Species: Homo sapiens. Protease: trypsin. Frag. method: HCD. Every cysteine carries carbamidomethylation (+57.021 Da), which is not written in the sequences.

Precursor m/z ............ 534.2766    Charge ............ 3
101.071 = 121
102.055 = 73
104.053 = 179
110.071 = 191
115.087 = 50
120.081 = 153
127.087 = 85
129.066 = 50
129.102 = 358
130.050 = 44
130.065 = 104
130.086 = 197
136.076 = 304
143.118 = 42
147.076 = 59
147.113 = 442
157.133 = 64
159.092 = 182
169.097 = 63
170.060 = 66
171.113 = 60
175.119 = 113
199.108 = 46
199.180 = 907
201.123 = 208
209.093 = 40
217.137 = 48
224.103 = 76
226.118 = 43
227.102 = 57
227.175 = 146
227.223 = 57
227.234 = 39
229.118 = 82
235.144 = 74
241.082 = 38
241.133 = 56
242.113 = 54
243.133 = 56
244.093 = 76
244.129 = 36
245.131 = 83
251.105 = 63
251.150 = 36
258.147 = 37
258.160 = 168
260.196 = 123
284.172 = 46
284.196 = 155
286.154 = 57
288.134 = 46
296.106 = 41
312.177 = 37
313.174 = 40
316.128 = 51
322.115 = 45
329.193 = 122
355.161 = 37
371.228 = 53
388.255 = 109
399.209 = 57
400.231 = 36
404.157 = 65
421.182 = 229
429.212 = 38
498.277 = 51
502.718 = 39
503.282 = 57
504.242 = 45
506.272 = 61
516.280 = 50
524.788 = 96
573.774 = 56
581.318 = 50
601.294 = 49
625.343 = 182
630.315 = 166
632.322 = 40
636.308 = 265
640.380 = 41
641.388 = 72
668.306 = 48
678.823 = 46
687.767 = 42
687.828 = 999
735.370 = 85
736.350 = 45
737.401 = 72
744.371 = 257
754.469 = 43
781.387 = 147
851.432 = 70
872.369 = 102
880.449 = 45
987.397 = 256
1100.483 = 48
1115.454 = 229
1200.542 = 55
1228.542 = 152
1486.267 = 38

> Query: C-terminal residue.
Residue: lysine (K).

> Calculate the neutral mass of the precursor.
1599.808 Da, which is the difference m/z − 1.00728 multiplied by 3.

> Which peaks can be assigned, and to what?
  147.113 y1 +K
  260.196 y2 +L
  388.255 y3 +Q
  503.282 y4 +D
  632.322 y5 +E
  573.774 y9++
  630.315 y10++ +I
  687.828 y11++ +D
  744.371 y12++ +I
  227.175 b2 +LI
  129.102 y1-H2O
  130.086 y1-NH3
  371.228 y3-NH3
  678.823 y11-H2O++
  735.370 y12-H2O++
  199.180 a2
  101.071 imm(Q)
  102.055 imm(E)

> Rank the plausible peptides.
LIDIERDNEDQLK (99%)